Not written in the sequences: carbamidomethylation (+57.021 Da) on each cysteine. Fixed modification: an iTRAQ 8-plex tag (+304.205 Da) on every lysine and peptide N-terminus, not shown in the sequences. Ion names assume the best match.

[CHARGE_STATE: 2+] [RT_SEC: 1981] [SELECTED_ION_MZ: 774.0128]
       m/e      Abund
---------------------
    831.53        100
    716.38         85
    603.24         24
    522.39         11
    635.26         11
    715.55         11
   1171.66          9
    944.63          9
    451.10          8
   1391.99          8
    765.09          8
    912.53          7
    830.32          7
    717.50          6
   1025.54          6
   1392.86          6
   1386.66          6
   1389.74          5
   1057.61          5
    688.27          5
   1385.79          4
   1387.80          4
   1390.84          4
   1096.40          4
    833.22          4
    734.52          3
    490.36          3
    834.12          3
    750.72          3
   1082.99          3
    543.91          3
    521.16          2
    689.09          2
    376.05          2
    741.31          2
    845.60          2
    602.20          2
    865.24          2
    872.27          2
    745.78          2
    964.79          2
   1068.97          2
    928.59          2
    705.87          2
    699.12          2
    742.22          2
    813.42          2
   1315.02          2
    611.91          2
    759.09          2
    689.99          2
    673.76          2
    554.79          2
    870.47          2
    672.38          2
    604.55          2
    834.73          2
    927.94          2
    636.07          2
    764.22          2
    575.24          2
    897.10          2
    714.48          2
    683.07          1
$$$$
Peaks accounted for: 376.05 (b1), 451.10 (y1), 490.36 (b2), 522.39 (y2), 603.24 (b3), 635.26 (y3), 636.07 (y3 isotope), 688.27 (a4), 716.38 (b4), 734.52 (y4), 765.09 (parent-H2O^2), 831.53 (y5), 912.53 (b6), 944.63 (y6), 1025.54 (b7), 1057.61 (y7), 1096.40 (b8), 1171.66 (y8)
Rank 1: ANLIPVIAK [high]
Mods: only the fixed ones | Theoretical neutral mass: 1546.0068 Da | Explained intensity: 70% | Backbone bonds with an ion: 8 of 8 | From protein: Cell division control protein 12 (CDC12, P32468) | Location: 172-180 | Taxon: Saccharomyces cerevisiae | Observed mass: 1546.011 Da | Residues whose order the peaks leave open: none

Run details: The biological source of the sample is Saccharomyces cerevisiae. The proteins underwent trypsin digestion. Precursor fragmentation: CID. Expect fragment mass errors of up to 0.5 m/z.